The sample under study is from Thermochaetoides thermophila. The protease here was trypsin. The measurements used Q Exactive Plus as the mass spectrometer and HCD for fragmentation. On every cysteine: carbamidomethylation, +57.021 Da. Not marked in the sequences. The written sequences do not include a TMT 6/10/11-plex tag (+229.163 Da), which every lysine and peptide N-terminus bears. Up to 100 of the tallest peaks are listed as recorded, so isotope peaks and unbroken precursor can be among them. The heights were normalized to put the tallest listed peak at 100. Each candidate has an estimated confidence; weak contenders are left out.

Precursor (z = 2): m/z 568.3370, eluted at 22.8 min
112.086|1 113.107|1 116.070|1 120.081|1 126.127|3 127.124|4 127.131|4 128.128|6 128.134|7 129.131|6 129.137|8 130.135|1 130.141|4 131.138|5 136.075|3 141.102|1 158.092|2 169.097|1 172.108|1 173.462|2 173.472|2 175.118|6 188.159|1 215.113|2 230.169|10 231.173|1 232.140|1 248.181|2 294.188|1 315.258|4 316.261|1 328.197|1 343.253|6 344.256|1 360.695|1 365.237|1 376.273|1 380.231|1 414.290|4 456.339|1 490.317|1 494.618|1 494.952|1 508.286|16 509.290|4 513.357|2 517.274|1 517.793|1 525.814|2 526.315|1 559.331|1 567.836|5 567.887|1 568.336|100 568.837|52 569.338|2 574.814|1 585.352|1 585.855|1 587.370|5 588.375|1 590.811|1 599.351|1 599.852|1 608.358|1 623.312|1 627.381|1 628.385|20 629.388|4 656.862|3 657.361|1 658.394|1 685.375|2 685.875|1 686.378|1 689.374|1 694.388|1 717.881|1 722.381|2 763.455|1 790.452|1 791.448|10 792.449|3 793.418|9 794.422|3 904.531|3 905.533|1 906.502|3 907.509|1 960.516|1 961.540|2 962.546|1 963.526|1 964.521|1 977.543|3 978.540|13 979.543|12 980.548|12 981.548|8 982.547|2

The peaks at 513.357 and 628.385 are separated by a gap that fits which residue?
The observed gap, 115.028, agrees with the residue mass of aspartate (D), 115.027.

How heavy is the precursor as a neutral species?
In daltons, 1134.659, from (m/z − 1.00728) × 2.

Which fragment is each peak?
175.118 y1 +R, 232.140 y2 +G, 508.286 y4 +YL, 623.312 y5 +D, 722.381 y6 +V, 793.418 y7 +A, 343.253 b1 +I, 414.290 b2 +A, 513.357 b3 +V, 628.385 b4 +D, 791.448 b5 +Y, 904.531 b6 +L, 158.092 y1-NH3, 215.113 y2-NH3, 328.197 y3-NH3, 315.258 a1, 763.455 a5, 559.331 p-H2O²⁺, 568.336 p²⁺, 112.086 Imm-R-NH3, 136.075 Imm-Y, 230.169 tag ion, 126.127 reporter, 127.124 reporter, 127.131 reporter, 128.128 reporter, 128.134 reporter, 129.131 reporter, 129.137 reporter, 130.135 reporter, 130.141 reporter, 131.138 reporter, 231.173 tag ion isotope, 316.261 a1 isotope, 344.256 b1 isotope, 509.290 y4 isotope, 568.837 p²⁺ isotope, 569.338 p²⁺ 2nd isotope, 629.388 b4 isotope, 792.449 b5 isotope, 794.422 y7 isotope, 905.533 b6 isotope

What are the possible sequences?
IAVDYLGR
Probability correct: 99%

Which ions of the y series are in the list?
y1, y2, y4, y5, y6 and y7.

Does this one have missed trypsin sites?
None.

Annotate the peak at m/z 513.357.
Ion: b3. m/z: 513.357. Corresponds to the first 3 residues (IAV), charge 1+.